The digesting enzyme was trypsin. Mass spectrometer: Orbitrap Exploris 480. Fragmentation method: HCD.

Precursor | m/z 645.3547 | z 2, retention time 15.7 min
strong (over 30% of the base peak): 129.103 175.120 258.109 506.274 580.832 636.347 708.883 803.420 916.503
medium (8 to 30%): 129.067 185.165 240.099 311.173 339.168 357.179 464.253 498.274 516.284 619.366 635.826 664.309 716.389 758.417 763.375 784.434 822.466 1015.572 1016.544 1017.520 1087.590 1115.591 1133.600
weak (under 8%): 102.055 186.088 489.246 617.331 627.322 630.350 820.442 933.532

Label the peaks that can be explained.
m/z 175.120: y1
m/z 506.274: y4
m/z 820.442: y7
m/z 933.532: y8
m/z 580.832: y10(2+)
m/z 258.109: b2
m/z 357.179: b3
m/z 784.434: b7
m/z 1115.591: b10
m/z 489.246: y4-NH3
m/z 716.389: y6-NH3
m/z 803.420: y7-NH3
m/z 916.503: y8-NH3
m/z 1015.572: y9-NH3
m/z 240.099: b2-H2O
m/z 339.168: b3-H2O
m/z 102.055: a1
m/z 1087.590: a10
m/z 636.347: precursor-H2O(2+)

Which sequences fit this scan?
EQVLSARPYAR
Confidence in the match: 0.99
Runners-up: n/a

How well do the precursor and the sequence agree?
The calculated m/z comes out at 645.3517, for an error of +4.7 ppm.